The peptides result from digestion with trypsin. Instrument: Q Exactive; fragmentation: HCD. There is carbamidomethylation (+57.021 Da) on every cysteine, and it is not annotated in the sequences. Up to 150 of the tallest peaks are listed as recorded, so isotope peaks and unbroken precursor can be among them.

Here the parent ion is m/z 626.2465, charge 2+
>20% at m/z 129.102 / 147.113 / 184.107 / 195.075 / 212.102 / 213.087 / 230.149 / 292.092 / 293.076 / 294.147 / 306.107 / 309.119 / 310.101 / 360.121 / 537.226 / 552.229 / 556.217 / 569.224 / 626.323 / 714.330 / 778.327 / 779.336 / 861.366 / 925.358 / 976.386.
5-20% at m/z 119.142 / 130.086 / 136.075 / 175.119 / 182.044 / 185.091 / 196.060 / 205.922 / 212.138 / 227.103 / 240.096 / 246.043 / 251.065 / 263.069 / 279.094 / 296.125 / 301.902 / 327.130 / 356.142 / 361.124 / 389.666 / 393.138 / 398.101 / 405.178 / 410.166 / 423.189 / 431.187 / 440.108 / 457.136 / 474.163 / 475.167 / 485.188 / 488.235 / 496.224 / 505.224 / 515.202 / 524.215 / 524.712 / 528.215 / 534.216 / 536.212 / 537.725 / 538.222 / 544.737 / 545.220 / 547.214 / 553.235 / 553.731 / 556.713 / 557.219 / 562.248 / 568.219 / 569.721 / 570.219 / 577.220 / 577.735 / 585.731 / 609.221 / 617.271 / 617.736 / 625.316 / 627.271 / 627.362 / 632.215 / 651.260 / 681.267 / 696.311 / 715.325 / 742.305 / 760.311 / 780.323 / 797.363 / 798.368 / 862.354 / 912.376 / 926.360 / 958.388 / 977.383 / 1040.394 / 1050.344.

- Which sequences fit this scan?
  NPDM(ox)PEEEM(ox)K
Probability correct: 99%

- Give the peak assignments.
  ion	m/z
y1-H2O	129.102
y1-NH3	130.086
y1	147.113
a2	184.107
b2-NH3	195.075
b2	212.102
y2-CH4SO	230.149
y2	294.147
b3-H2O	309.119
b3-NH3	310.101
b3	327.130
int(PEE)	356.142
int(PDM(ox))	360.121
int(PDM(ox)) 13C	361.124
y6^2+	389.666
y3-H2O	405.178
b4-CH4SO	410.166
y3	423.189
b4-NH3	457.136
b4	474.163
b4 13C	475.167
int(PEEE)	485.188
y4-CH4SO	488.235
y4-H2O	534.216
y9-CH4SO^2+	537.226
y9-CH4SO^2+ 13C	537.725
y9-CH4SO^2+ 13C2	538.222
y4	552.229
y4 13C	553.235
y9^2+	569.224
y9^2+ 13C	569.721
y9^2+ 13C2	570.219
y5-CH4SO	617.271
parent-NH3^2+	617.736
y5	681.267
y6-CH4SO	714.330
y6-H2O	760.311
y6	778.327
y6 13C	779.336
y7-CH4SO	861.366
y7	925.358
y7 13C	926.360
y8-CH4SO	976.386
y8-CH4SO 13C	977.383
y8	1040.394

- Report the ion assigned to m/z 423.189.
  m/z 423.189 is identified as y3, representing the last 3 residues (EMK), charge 1+.

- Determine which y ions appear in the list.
  y1, y2, y3, y4, y5, y6, y7, y8 and y9.